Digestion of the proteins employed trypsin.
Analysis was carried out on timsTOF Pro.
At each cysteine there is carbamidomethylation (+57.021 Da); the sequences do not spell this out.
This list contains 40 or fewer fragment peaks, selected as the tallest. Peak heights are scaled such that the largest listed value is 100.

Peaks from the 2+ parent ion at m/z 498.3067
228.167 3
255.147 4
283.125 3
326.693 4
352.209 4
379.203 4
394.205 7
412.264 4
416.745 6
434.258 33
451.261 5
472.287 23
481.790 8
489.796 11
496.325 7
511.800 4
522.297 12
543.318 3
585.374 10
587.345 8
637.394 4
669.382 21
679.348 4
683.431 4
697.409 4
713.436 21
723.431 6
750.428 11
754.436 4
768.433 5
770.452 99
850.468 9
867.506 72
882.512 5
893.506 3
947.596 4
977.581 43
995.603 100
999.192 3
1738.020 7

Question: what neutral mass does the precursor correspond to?
Applying (m/z − 1.00728) × 2 yields 994.599 Da.

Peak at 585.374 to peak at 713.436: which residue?
The two peaks differ by 128.062; this matches glutamine (Q), residue mass 128.059.

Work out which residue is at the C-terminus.
R = arginine.

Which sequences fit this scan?
#1 KPGQIISPR: confident, 99%

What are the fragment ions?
[(995.60, "parent"), (770.45, "y7"), (867.51, "y8"), (434.26, "y8^2"), (472.29, "y4"), (713.44, "y6"), (489.80, "parent-17^2"), (585.37, "y5"), (850.47, "y8-17"), (394.21, "b4-17"), (637.39, "b6"), (255.15, "y2-17")]

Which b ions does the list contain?
b6.

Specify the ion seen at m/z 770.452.
The ion y7 accounts for m/z 770.452: the last 7 residues (GQIISPR), charge 1+.

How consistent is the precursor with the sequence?
Calculated m/z: 498.3035; error: +6.5 ppm.

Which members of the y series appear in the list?
y4, y5, y6, y7 and y8.